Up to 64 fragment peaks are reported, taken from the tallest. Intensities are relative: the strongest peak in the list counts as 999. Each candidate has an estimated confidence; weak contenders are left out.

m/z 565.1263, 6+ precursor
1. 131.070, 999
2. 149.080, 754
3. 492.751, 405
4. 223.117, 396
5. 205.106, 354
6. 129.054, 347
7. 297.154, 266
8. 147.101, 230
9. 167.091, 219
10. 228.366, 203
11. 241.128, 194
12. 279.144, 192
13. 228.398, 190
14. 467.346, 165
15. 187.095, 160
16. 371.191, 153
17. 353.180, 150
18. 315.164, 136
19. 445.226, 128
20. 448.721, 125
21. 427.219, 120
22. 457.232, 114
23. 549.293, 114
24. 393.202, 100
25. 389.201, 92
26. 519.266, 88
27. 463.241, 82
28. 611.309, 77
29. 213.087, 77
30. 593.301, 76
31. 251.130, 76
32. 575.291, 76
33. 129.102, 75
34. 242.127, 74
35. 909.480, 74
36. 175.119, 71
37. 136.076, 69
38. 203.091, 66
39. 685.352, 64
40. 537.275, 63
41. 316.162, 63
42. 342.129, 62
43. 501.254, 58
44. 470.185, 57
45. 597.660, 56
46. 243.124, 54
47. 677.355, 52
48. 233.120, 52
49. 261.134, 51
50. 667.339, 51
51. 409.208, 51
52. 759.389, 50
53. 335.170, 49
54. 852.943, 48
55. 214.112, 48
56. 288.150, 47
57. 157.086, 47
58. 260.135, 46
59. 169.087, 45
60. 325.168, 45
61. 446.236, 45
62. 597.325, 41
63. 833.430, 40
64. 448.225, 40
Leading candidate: LNGHQLENHALKVSYIPDEQIAQGPENGRR at M+2 (high)
Share of listed intensity explained: 15%; Bonds covered: 9 of 29; Protein match: Insulin-like growth factor 2 mRNA-binding protein 1 (IGF2BP1, Q9NZI8); Residues: 139-168; Protein's organism: Homo sapiens; Precursor neutral mass: 3384.714 Da (M+2 peak)
Explained peaks: 136.08 -> Imm-Y | 175.12 -> y1 | 316.16 -> y5 2+ | 393.20 -> y7 2+ | 448.23 -> y8-H2O 2+ | 448.72 -> y8-NH3 2+ | 457.23 -> y8 2+ | 492.75 -> y9 2+ | 549.29 -> y10 2+ | 677.36 -> b18 3+ | 852.94 -> b15 2+ | 909.48 -> b16 2+

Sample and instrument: The study covers Homo sapiens and Mus musculus. Lysates of differentiated neurons immunoprecipitated with antibody-coupled magnetic beads (ORF1p or IgG), on-bead trypsin/LysC digestion, C18 StageTip cleanup; nanoLC C18 50 cm, Orbitrap Exploris 480, DDA (LUHMES) or DIA (MN9D). Experimental condition: material: differentiated dopaminergic neurons. Proteins were digested with trypsin. Mass spectrometer: Orbitrap Exploris 480. Fragmentation method: HCD.